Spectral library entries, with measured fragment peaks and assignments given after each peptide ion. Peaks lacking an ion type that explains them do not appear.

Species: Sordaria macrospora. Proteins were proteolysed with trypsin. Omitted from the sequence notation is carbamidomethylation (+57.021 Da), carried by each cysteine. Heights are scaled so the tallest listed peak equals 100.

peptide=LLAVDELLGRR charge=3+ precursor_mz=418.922
[112.087,2] [imm. R-NH3]
[143.118,8] [int. AV-CO]
[157.133,1] [int. LA-CO]
[171.112,3] [int. AV]
[175.119,9] [y1]
[185.128,2] [int. LA]
[199.180,30] [a2]
[227.175,8] [b2]
[245.074,2] [int. DE]
[286.139,2] [int. AVD]
[307.708,4] [y5(2+)]
[363.225,1] [y6-H2O(2+)]
[371.215,4] [y3-NH3]
[388.240,2] [y3]
[415.181,2] [int. AVDE]
[484.299,4] [y4-NH3]
[501.323,2] [y4]
[505.789,1] [y9-H2O(2+)]
[597.382,2] [y5-NH3]
[614.409,2] [y5]
[726.417,2] [y6-NH3]
[743.447,24] [y6]
[841.451,10] [y7-NH3]
[858.471,9] [y7]
[957.545,13] [y8]
[1028.583,100] [y9]
[1141.666,37] [y10]
Assignment confidence: near certain, 99%

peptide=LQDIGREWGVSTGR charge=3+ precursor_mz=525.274
[175.119,3] [y1]
[201.123,5] [int. DI-CO]
[214.155,1] [a2]
[215.114,2] [y2-NH3]
[225.123,8] [b2-NH3]
[229.119,1] [int. DI]
[232.140,2] [y2]
[242.150,12] [b2]
[244.092,3] [int. QD]
[315.180,2] [y3-H2O]
[316.160,1] [y3-NH3]
[333.187,2] [y3]
[340.149,1] [b3-NH3]
[357.177,6] [b3]
[403.194,1] [y4-NH3]
[420.219,15] [y4]
[576.310,12] [y6]
[657.829,2] [y12-H2O(2+)]
[658.322,2] [y12-NH3(2+)]
[721.859,1] [y13-H2O(2+)]
[762.391,7] [y7]
[873.423,1] [y8-H2O]
[891.431,5] [y8]
[1104.549,17] [y10]
[1217.636,51] [y11]
[1332.664,100] [y12]
[1443.697,31] [y13-NH3]
[1460.724,30] [y13]
Assignment confidence: near certain, 99%